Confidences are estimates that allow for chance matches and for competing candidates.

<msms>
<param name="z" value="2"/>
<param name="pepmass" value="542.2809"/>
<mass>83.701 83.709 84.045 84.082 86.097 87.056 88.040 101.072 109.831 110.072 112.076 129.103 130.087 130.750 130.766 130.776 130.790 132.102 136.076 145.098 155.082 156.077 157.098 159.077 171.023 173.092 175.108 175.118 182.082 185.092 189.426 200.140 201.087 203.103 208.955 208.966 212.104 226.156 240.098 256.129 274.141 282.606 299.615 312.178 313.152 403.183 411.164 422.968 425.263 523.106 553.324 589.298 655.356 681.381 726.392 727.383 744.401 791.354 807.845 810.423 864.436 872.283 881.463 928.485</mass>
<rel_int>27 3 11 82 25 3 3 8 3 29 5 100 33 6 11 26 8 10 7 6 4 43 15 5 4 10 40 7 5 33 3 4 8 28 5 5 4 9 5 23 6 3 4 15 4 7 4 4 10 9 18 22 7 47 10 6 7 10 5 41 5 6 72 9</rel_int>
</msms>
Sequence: TTAEQQLRH (confidence 99%)
Mods: none
Explained intensity: 50%
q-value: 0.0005
Protein: Nuclear receptor coactivator 1 (NCOA1, Q15788)
Location: 639-647
Neutral mass: 1082.547 Da
Order not fixed by the main ion series: none
Explained peaks: 84.05 [imm. E-H2O]; 86.10 [imm. L/I]; 101.07 [imm. Q]; 110.07 [imm. H]; 145.10 [internal TA-CO]; 155.08 [internal TA-H2O]; 156.08 [y1]; 173.09 [internal TA]; 175.11 [a2]; 185.09 [b2-H2O]; 201.09 [internal AE]; 203.10 [b2]; 256.13 [b3-H2O]; 274.14 [b3]; 312.18 [y2]; 403.18 [b4]; 425.26 [y3]; 553.32 [y4]; 681.38 [y5]; 810.42 [y6]; 864.44 [y7-NH3]; 881.46 [y7]; 928.49 [b8]

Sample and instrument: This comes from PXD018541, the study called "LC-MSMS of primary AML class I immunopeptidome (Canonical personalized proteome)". The sample is from Homo sapiens. The sample: material: leukemic blasts; clinical group: acute myeloid leukemia; extract: MHC class I peptides. The peptides went into the measurement without being digested by a protease. Data acquired on Q Exactive HF.